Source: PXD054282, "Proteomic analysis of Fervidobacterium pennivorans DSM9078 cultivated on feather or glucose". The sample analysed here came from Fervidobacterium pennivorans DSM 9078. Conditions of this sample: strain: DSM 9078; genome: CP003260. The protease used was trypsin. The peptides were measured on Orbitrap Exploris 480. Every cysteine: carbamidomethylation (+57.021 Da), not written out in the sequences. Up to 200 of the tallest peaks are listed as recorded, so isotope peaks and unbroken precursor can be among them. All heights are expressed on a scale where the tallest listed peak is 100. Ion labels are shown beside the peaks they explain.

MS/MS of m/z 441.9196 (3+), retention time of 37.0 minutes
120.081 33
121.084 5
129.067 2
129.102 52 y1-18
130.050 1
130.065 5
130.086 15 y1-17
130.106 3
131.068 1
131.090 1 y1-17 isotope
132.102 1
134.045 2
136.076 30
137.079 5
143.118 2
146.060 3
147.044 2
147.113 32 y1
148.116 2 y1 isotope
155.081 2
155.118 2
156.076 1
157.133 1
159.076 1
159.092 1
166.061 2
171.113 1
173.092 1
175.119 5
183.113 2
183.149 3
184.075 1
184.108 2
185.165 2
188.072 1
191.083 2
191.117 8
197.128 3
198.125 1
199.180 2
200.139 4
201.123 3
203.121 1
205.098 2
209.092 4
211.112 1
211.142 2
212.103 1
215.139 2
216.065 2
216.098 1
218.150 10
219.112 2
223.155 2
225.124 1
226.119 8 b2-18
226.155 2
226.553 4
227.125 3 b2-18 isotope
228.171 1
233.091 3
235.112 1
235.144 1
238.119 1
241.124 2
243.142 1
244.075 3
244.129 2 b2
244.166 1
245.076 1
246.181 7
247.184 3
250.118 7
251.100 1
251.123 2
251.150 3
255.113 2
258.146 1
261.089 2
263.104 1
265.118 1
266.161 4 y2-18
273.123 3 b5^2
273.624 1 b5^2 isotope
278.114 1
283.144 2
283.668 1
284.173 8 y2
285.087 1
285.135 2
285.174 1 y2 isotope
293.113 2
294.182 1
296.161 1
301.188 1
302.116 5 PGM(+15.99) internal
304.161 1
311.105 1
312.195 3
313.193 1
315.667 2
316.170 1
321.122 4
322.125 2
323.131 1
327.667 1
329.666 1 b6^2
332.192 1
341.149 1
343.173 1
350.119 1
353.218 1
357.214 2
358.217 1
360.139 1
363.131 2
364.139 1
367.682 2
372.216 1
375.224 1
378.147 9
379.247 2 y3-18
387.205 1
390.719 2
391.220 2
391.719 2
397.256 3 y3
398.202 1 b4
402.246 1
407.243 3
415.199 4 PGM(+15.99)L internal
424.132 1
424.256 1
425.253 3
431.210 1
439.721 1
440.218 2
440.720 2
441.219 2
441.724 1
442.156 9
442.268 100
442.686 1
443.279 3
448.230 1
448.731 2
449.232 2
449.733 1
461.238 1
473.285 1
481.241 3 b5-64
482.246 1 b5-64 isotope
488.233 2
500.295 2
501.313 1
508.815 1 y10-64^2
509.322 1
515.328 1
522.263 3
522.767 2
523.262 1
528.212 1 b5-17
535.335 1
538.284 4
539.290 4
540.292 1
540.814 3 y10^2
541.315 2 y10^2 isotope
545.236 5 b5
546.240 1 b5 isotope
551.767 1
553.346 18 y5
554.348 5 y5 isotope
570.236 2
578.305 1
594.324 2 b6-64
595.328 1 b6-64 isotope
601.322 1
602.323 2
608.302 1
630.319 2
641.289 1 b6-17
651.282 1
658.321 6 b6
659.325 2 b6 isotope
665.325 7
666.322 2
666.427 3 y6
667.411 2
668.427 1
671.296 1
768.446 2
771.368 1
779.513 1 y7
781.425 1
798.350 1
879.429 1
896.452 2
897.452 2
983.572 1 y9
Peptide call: DKPGM(+15.99)LIGVLHK (prob. 0.99)
Elemental formula: C59H102N16O16S | Calculated mass: 1322.7380 Da | Bond coverage: 9 of 11